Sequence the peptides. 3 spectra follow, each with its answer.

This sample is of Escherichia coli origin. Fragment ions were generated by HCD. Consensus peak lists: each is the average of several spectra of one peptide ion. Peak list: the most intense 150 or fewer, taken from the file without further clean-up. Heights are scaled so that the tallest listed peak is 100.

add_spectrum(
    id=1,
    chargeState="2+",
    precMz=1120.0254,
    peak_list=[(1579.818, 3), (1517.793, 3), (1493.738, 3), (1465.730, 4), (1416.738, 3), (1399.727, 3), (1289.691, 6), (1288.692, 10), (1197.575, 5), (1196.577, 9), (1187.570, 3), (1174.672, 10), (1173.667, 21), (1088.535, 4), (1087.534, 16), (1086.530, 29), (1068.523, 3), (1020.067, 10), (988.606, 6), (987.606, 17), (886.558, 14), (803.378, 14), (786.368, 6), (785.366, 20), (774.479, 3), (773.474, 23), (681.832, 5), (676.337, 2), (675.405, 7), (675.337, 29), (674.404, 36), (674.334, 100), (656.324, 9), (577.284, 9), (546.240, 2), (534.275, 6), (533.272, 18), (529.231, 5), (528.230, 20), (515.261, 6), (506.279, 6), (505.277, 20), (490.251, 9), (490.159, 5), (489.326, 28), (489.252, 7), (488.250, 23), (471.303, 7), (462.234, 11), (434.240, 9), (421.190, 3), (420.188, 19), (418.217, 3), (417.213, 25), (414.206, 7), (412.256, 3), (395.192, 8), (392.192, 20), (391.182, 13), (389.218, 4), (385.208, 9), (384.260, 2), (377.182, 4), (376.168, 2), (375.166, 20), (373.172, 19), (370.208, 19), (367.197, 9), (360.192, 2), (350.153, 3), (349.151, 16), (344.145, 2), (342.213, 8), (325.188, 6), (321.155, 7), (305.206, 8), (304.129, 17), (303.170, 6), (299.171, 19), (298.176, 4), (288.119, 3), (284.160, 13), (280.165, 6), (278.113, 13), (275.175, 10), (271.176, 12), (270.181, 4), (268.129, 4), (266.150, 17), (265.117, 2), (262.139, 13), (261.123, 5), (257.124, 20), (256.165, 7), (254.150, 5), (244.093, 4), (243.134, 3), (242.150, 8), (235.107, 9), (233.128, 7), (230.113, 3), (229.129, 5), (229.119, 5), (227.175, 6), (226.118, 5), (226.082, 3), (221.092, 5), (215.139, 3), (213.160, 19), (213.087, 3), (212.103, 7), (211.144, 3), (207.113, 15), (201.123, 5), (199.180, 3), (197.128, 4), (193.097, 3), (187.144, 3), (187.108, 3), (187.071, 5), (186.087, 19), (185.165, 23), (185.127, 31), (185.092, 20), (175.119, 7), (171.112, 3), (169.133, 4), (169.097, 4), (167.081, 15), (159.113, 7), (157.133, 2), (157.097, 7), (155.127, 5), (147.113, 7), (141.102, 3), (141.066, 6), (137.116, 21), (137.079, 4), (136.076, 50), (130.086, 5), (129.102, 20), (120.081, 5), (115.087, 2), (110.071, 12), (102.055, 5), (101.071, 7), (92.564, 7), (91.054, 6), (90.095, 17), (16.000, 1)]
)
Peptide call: AYGGALICDSTTPSVEPSVEDK (prob. 99%)
Modifications: none | Theoretical neutral mass: 2238.0362 Da | Explained intensity: 44% | Organism: Escherichia coli
Marked peaks:
102.055  E immonium
129.102  y1-H2O
130.086  y1-NH3
136.076  Y immonium
137.079  Y immonium isotope
147.113  y1
186.087  internal GGA
207.113  a2
235.107  b2
242.150  internal GAL
262.139  y2
266.150  internal PSV-H2O
278.113  internal YGG
284.160  internal PSV
299.171  internal GGAL
321.155  a4
344.145  internal VED
349.151  b4
350.153  b4 isotope
373.172  y3-H2O
385.208  internal TPSV
391.182  y3
392.192  a5
420.188  b5
421.190  b5 isotope
490.251  y4
505.277  a6
506.279  a6 isotope
515.261  b6-H2O
528.230  internal PSVED
529.231  internal PSVED isotope
533.272  b6
534.275  b6 isotope
577.284  y5
656.324  y6-H2O
674.334  y6
675.337  y6 isotope
676.337  y6 2nd isotope
785.366  y7-H2O
786.368  y7-H2O isotope
803.378  y7
1068.523  y10-H2O
1086.530  y10
1087.534  y10 isotope
1088.535  y10 2nd isotope
1187.570  y11

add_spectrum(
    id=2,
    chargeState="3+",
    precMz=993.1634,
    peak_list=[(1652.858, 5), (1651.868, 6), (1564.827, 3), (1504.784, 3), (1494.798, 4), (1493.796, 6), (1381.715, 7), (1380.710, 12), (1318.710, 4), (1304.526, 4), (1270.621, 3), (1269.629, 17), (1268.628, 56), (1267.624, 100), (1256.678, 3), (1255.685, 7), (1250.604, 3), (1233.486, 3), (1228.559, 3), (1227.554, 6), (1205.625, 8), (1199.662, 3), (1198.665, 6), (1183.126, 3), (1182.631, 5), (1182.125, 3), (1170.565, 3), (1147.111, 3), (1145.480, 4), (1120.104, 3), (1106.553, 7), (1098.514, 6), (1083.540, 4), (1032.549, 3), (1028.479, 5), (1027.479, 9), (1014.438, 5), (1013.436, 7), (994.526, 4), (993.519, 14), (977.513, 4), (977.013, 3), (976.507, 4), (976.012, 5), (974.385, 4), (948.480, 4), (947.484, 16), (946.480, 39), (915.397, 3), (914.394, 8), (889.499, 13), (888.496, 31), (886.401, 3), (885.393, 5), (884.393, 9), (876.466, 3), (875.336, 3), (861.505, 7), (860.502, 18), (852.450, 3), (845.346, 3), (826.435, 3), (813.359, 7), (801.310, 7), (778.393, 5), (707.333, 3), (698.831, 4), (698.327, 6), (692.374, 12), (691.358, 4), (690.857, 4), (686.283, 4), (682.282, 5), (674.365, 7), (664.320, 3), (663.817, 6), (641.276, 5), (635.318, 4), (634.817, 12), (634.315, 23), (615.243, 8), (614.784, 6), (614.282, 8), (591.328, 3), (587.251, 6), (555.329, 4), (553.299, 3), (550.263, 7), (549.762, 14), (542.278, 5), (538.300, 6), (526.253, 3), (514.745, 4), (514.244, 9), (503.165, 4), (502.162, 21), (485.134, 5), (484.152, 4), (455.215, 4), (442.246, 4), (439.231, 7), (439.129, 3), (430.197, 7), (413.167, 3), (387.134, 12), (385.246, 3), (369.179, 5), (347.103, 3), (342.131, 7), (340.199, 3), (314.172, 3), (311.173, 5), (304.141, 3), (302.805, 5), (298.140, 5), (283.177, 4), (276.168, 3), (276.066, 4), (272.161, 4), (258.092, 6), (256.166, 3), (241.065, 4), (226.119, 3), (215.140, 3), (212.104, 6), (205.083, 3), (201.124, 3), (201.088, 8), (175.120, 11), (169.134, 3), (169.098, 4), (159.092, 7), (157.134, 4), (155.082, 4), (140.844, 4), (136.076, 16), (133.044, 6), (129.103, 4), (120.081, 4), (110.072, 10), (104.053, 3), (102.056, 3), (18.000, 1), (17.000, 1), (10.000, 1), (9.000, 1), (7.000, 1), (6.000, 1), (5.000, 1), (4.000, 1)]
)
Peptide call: C(+57.02)PEDIADLLAEVSALIPSHPASAVNTMR (prob. 99%)
Modifications: carbamidomethylation on C1 | Theoretical neutral mass: 2976.4685 Da | Explained intensity: 56%
Marked peaks:
102.056  E immonium
104.053  M immonium
110.072  H immonium
133.044  a1
169.098  internal PA
175.120  y1
201.088  internal AE
258.092  b2
272.161  internal SAL
314.172  internal LAE
342.131  internal PED
385.246  internal SALI
387.134  b3
455.215  internal PEDI
484.152  b4-H2O
502.162  b4
503.165  b4 isotope
526.253  internal PEDIA
542.278  y10^2+
587.251  a5
615.243  b5
634.315  y12^2+
634.817  y12^2+ isotope
635.318  y12^2+ 2nd isotope
641.276  internal PEDIAD
686.283  b6
690.857  y13^2+
691.358  y13^2+ isotope
778.393  y7
801.310  b7
826.435  y16^2+
886.401  a8
914.394  b8
915.397  b8 isotope
946.480  y9
947.484  y9 isotope
948.480  y9 2nd isotope
976.012  y19^2+
976.507  y19^2+ isotope
977.013  y19^2+ 2nd isotope
977.513  y19^2+ 3rd isotope
1027.479  b9
1028.479  b9 isotope
1032.549  y20^2+
1083.540  y10
1098.514  b10
1170.565  y11
1182.125  y23^2+
1182.631  y23^2+ isotope
1183.126  y23^2+ 2nd isotope
1227.554  b11
1228.559  b11 isotope
1250.604  y12-NH3
1267.624  y12
1268.628  y12 isotope
1269.629  y12 2nd isotope
1270.621  y12 3rd isotope
1380.710  y13
1381.715  y13 isotope
1493.796  y14
1494.798  y14 isotope
1564.827  y15
1651.868  y16
1652.858  y16 isotope

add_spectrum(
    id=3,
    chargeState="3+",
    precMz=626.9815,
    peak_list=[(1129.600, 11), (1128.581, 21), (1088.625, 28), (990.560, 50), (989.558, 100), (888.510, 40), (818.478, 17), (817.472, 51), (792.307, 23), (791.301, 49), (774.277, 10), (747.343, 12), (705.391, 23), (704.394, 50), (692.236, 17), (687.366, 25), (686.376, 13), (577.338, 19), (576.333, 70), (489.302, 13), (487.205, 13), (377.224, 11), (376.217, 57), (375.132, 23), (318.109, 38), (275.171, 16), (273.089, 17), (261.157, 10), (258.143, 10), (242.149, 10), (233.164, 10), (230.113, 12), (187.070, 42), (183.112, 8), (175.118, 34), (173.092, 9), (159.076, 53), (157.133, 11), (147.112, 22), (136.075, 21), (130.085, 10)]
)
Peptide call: DAMMENVVTALQSITQK (prob. 99%)
Modifications: none | Theoretical neutral mass: 1877.9227 Da | Explained intensity: 84% | Organism: Escherichia coli
Marked peaks:
130.085  y1-NH3
147.112  y1
159.076  a2
173.092  internal TA
187.070  b2
230.113  internal TQ
242.149  internal LQ
258.143  y2-NH3
275.171  y2
318.109  b3
375.132  internal MEN
376.217  y3
377.224  y3 isotope
489.302  y4
576.333  y5
577.338  y5 isotope
686.376  y6-H2O
687.366  y6-NH3
692.236  b6
704.394  y6
705.391  y6 isotope
774.277  b7-NH3
791.301  b7
792.307  b7 isotope
817.472  y7
818.478  y7 isotope
888.510  y8
989.558  y9
990.560  y9 isotope
1088.625  y10